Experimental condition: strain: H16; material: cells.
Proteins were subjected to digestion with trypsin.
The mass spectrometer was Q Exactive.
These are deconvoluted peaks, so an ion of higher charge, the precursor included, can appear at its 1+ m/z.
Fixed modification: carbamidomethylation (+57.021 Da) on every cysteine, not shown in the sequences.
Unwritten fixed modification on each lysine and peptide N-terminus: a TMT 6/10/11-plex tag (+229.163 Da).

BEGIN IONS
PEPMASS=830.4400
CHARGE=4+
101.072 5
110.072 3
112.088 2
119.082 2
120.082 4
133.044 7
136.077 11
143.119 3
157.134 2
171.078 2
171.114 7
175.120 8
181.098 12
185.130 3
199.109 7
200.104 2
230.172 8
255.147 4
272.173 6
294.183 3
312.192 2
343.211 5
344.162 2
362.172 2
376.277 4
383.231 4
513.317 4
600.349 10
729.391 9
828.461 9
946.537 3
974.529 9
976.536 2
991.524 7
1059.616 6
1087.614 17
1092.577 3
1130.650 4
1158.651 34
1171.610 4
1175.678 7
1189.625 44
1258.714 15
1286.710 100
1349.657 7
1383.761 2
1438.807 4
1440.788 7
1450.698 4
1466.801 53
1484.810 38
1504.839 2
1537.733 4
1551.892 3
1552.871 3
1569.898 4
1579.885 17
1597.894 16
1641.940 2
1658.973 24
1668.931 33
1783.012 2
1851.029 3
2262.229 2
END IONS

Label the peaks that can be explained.
175.120 (y1) | 272.173 (y2) | 343.211 (y3) | 513.317 (y5) | 600.349 (y6) | 729.391 (y7) | 828.461 (y8) | 991.524 (y9) | 1092.577 (y10) | 1189.625 (y11) | 1349.657 (y12) | 1450.698 (y13) | 1537.733 (y14) | 974.529 (b6) | 1087.614 (b7) | 1158.651 (b8) | 1286.710 (b9) | 1383.761 (b10) | 1484.810 (b11) | 1597.894 (b12) | 1668.931 (b13) | 255.147 (y2-17) | 1171.610 (y11-18) | 1466.801 (b11-18) | 1579.885 (b12-18) | 1851.029 (b15-18) | 946.537 (a6) | 1059.616 (a7) | 1130.650 (a8) | 1258.714 (a9) | 1569.898 (a12) | 143.119 (internal GI-28) | 157.134 (internal IA-28) | 171.114 (internal GI) | 181.098 (internal PT-18) | 185.130 (internal IA) | 199.109 (internal PT) | 200.104 (internal AQ) | 294.183 (internal PTL-18) | 312.192 (internal PTL) | 344.162 (internal PTY-18) | 362.172 (internal PTY) | 383.231 (internal PTLA) | 101.072 (immonium Q) | 112.088 (immonium R-17) | 133.044 (immonium C(cam)) | 136.077 (immonium Y) | 230.172 (tag ion)

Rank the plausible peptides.
1. ARPEQYIAQPTLALSTCPTYVESGIAPR: 99%

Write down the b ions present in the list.
b6, b7, b8, b9, b10, b11, b12 and b13.

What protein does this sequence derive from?
Circularly permuted type 2 ATP-grasp protein (H16_A1180, Q0KCF0), residues 415 to 442.

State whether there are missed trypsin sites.
No.

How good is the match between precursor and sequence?
The calculated m/z equals 830.4393; accordingly, the error equals +0.8 ppm.